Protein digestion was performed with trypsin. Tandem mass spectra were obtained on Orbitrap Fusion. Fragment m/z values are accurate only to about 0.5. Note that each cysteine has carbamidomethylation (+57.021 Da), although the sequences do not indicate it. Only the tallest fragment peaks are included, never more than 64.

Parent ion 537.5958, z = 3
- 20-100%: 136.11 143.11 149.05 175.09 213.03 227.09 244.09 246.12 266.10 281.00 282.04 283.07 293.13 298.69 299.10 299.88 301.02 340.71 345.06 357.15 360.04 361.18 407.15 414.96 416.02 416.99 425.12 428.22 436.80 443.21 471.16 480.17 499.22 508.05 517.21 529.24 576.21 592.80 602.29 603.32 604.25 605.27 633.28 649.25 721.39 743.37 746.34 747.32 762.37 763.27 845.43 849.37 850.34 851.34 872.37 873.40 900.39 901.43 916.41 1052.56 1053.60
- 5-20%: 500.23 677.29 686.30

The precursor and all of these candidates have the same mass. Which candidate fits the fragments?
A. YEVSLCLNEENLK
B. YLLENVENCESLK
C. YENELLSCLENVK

Choice C (YENELLSCLENVK). The number of matched b and y ions is 2 for A, 1 for B and 9 for C.

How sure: 99%
Labelled peaks:
849.37  y(7) or b(7)
136.11  Y immonium
602.29  y(5)
293.13  b(2)
360.04  y(3)
649.25  b(5)
407.15  b(3)
762.37  y(6) or b(6)
425.12  y(7)(2+) or b(7)(2+)
471.16  y(4)-H2O
246.12  y(2)